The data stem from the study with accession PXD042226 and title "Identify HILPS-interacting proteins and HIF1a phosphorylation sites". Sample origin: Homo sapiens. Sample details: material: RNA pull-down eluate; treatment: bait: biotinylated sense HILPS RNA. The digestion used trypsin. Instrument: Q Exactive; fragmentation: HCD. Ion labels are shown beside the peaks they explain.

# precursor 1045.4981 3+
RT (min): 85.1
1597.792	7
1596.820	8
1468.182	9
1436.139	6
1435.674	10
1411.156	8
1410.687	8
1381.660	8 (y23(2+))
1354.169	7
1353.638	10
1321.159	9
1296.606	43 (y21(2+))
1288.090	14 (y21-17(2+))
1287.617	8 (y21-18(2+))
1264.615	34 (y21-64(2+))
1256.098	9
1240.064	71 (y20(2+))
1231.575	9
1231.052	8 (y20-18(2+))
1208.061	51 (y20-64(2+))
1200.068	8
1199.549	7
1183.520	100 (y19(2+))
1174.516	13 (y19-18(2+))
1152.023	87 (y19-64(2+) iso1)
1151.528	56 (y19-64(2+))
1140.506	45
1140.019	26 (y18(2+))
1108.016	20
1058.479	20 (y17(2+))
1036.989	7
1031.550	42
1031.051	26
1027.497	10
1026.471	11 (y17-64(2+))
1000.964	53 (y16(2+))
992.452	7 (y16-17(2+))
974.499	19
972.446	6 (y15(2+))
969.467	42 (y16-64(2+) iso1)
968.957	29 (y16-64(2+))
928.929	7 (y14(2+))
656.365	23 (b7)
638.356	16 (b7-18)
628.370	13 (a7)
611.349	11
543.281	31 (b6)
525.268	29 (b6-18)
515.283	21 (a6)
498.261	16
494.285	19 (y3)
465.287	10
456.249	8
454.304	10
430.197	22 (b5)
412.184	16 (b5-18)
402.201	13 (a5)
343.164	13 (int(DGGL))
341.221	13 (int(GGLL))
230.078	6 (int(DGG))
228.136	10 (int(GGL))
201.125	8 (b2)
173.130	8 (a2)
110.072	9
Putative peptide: LSDGGLLLSYDGSSYTTYM[+15.9949]KEEVDRYR (0.90)
PTMs: oxidation on M19 | Precursor mass error: +5.6 ppm | Share of listed intensity explained: 73% | Bond coverage: 12 of 26 | Species: Homo sapiens | Residues whose order the peaks leave open: L1-S2, D3-G4, S14-D24, R25-R27